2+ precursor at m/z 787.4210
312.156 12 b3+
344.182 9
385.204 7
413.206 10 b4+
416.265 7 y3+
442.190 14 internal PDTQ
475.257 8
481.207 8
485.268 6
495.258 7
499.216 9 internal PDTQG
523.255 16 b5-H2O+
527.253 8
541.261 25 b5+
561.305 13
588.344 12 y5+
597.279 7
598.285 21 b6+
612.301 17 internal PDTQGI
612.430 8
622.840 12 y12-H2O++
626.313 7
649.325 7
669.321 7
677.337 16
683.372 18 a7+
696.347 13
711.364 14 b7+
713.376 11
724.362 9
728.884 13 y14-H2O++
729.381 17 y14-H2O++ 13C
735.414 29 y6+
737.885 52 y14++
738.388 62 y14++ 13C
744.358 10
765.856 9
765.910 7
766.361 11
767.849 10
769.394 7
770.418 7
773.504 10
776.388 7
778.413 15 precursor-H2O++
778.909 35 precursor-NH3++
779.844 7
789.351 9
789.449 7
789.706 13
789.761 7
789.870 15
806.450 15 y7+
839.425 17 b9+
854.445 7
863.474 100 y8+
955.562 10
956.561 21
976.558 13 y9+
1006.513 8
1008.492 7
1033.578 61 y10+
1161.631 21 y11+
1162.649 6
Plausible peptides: {"VPDTQGIGAFTALQR": "99%"}
PTMs: none
Mass error: +0.9 ppm
Bonds covered: 10 of 14
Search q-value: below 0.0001
Observed mass: 1572.827 Da
Residues whose order the peaks leave open: P2-D3, T11-A12, L13-R15

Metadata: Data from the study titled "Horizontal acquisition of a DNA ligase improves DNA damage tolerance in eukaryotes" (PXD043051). In terms of species, the sample is from Adineta vaga. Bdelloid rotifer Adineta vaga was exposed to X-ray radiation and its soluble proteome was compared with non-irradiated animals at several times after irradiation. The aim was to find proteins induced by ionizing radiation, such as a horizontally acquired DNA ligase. Sample conditions: material: whole animal soluble protein extract. Cleaved with trypsin. The experiment used timsTOF Pro as its mass spectrometer.